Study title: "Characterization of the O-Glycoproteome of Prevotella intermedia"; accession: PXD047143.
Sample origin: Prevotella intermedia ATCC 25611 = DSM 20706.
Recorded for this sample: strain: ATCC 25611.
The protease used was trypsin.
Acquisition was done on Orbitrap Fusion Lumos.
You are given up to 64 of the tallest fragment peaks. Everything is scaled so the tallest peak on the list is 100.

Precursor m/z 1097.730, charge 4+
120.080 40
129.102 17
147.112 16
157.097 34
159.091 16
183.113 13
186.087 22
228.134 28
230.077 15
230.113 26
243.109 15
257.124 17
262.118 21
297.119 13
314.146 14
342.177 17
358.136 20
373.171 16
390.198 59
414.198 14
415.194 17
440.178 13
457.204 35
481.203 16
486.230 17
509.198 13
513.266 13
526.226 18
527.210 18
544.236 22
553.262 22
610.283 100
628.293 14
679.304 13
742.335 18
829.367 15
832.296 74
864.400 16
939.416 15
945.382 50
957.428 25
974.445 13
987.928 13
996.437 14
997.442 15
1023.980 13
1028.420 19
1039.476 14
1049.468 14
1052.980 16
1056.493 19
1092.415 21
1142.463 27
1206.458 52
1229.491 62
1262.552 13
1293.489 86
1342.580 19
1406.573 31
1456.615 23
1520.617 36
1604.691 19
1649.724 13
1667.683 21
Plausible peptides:
- VGANDSPTSQVDNDNKYWITQGQAMFNLSNM(+15.99)LC(+119.00)GYNEK [0.90]
Formula: C184H279N51O66S4 | Calculated monoisotopic mass: 4386.8926 Da | Intensity explained: 87% | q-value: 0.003 | Source protein: Cell envelope biogenesis protein OmpA (CLI71_03595, A0A2A6EGI4) | Species: Prevotella intermedia | Neutral mass: 4386.891 Da
Peak assignments:
y1	147.112
y3	390.198
y4	553.262
y5	610.283
y6	832.296
y7	945.382
y8	1092.415
y9	1206.458
y10	1293.489
y11	1406.573
y12	1520.617
y13	1667.683
b2	157.097
b3	228.134
b4	342.177
b5	457.204
b6	544.236
b8	742.335
b9	829.367
b10	957.428
b11	1056.493
b18(2+)	996.437
b19(2+)	1052.980
y3-NH3	373.171
y8-CH4SO	1028.420
y9-CH4SO	1142.463
y10-CH4SO	1229.491
y11-CH4SO	1342.580
y12-CH4SO	1456.615
b5-NH3	440.178
b6-H2O	526.226
b6-NH3	527.210
b10-H2O	939.416
b11-NH3	1039.476
b18-NH3(2+)	987.928
a2	129.102
internal-AN	186.087
internal-ND	230.077
internal-TQ	230.113
internal-GAN	243.109
internal-GQA	257.124
internal-FN	262.118
internal-QGQ	314.146
internal-GAND	358.136
internal-PTSQ	414.198
internal-TQGQ	415.194
internal-PTSQV	513.266
internal-PTSQVD	628.293
immonium F	120.080
immonium W	159.091